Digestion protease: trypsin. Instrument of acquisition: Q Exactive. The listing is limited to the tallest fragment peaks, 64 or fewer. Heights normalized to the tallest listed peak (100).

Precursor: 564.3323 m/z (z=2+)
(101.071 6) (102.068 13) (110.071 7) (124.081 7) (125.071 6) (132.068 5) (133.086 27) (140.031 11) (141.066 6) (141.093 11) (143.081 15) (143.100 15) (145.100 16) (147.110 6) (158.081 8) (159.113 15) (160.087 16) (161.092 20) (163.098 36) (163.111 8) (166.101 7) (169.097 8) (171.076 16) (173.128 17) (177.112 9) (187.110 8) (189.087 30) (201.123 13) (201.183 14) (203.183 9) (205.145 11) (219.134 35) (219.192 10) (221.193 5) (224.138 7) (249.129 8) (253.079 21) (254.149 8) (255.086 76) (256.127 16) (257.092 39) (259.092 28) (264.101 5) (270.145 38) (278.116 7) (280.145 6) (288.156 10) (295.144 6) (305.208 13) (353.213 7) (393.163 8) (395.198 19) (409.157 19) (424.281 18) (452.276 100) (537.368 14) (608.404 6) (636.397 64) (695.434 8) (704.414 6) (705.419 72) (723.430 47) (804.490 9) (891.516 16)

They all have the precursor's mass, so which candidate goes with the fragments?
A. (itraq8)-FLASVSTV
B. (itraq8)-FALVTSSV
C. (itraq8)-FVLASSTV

(itraq8)-FLASVSTV, labeled A. A count of matched b and y ions gives 4 for A, 2 for B and 2 for C.

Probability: 95%
Peak assignments: 201.123: y2-H2O+ | 219.134: y2+ | 288.156: y3-H2O+ | 424.281: a1+ | 452.276: b1+ | 537.368: a2+ | 608.404: a3+ | 636.397: b3+ | 705.419: b4-H2O+ | 723.430: b4+ | 804.490: b5-H2O+ | 891.516: b6-H2O+